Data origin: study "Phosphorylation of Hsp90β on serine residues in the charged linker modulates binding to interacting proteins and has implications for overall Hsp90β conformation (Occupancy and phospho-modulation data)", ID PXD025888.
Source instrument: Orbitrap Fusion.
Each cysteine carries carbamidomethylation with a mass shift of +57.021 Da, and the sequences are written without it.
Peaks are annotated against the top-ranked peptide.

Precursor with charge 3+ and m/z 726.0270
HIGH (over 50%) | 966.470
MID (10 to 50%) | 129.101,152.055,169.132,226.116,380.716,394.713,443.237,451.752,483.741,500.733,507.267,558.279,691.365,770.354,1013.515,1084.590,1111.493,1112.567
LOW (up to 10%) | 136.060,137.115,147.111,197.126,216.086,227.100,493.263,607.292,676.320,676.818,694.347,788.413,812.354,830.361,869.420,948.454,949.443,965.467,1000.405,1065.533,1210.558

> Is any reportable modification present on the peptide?
Yes. Reportable: a heavy SILAC label on R3, phosphorylation on S6 and a heavy SILAC label on K18.

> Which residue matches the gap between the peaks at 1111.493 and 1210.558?
Here the gap is 99.065, a match for valine (V) with its residue mass of 99.068.

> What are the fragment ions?
mz,ion
607.292,y5
770.354,y6 +Y
869.420,y7 +V
966.470,y8 +P
483.741,y8++
1065.533,y9 +V
694.347,y12++ +PPQ
1111.493,b9
1210.558,b10 +V
137.115,y1-H2O
948.454,y8-H2O
949.443,y8-NH3
691.365,b6-H3PO4
788.413,b7-H3PO4
394.713,b7-H3PO4++
443.237,b8-H3PO4++
1013.515,b9-H3PO4
507.267,b9-H3PO4++
169.132,VP-CO internal
197.126,VP internal
226.116,PQ internal

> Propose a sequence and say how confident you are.
VLR[+10.0083]NES[+79.9663]PPQVPVYNNSHK[+8.0142]
Confidence: almost certain
Runners-up: none close

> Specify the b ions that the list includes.
b9 and b10.

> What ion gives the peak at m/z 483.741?
m/z: 483.741 | Ion: y8++ | Description: the last 8 residues (PVYNNSHK), charge 2+

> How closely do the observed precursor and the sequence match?
The m/z should be 726.0270 in theory, so the error is -0.1 ppm.

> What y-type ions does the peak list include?
y5, y6, y7, y8, y9 and y12.